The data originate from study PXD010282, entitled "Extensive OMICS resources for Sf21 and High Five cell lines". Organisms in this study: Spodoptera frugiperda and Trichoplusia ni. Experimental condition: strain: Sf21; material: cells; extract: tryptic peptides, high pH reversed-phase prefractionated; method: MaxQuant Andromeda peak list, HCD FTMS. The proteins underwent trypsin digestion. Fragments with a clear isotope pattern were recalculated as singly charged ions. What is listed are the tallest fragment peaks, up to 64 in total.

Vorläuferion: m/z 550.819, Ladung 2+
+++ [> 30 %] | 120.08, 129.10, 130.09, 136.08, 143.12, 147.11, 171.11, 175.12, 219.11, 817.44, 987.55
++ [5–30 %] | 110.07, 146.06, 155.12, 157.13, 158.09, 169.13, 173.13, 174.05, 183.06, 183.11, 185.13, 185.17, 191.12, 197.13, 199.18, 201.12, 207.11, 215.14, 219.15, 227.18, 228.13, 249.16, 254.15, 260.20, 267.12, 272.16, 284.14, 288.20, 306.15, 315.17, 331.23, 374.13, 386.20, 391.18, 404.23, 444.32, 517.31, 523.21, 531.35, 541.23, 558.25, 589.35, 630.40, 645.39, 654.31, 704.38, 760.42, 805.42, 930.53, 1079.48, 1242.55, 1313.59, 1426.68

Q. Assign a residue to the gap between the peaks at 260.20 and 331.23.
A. The gap equals 71.03 and corresponds to alanine (A), which has a residue mass of 71.04.

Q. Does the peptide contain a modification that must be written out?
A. No, none.

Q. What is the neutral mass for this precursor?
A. The m/z less the proton mass (1.00728), all multiplied by 2, is 1099.623 Da.

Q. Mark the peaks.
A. 147.11 is y1, 260.20 is y2, 331.23 is y3, 444.32 is y4, 531.35 is y5, 645.39 is y6, 760.42 is y7, 817.44 is y8, 930.53 is y9, 987.55 is y10, 171.11 is b2, 129.10 is y1-H2O, 130.09 is y1-NH3, 143.12 is a2, 228.13 is int. GLG, 254.15 is int. SLA-H2O, 272.16 is int. SLA, 315.17 is int. NSL, 374.13 is int. GDNS, 386.20 is int. NSLA

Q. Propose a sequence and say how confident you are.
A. LGLGDNSLAIK
Probability: 99%

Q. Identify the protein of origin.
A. Aspartate aminotransferase (LOC118273610, A0A9R0EP19, Spodoptera frugiperda), residues 111 to 121.